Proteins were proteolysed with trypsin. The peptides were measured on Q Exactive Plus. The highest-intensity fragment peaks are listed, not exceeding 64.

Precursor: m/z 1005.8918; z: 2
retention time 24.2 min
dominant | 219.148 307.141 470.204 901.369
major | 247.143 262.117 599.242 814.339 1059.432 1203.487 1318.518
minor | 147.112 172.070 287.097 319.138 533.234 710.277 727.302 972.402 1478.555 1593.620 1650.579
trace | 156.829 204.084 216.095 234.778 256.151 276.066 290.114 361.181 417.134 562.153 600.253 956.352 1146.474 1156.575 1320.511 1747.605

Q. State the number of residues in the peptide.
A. 18 residues.

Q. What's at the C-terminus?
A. Residue: lysine (K).

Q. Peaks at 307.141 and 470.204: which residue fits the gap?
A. For a gap of 163.063, the match is tyrosine (Y), with residue mass 163.063.

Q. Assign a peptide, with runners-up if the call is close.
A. VFNGDC(+57.02)DGSSASSQEYC(+57.02)K
Assignment confidence: near certain

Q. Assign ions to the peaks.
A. {"y1+": 147.112, "int NG": 172.070, "int SQ": 216.095, "a2+": 219.148, "b2+": 247.143, "int FN": 262.117, "int NGD": 287.097, "y2-NH3+": 290.114, "y2+": 307.141, "int FNG": 319.138, "b3+": 361.181, "y3+": 470.204, "b5+": 533.234, "y4+": 599.242, "y5-NH3+": 710.277, "y5+": 727.302, "y6+": 814.339, "y7+": 901.369, "y17++": 956.352, "y8+": 972.402, "y9+": 1059.432, "y10+": 1146.474, "y11+": 1203.487, "y12+": 1318.518, "y13+": 1478.555, "y15+": 1650.579, "y16-NH3+": 1747.605}

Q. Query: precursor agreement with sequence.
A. Using the theoretical m/z of 1005.8938, one obtains an error of -2.0 ppm.

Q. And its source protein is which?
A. Uncharacterized protein (PHATRDRAFT_43127, B7FQQ6), residues 183 to 200.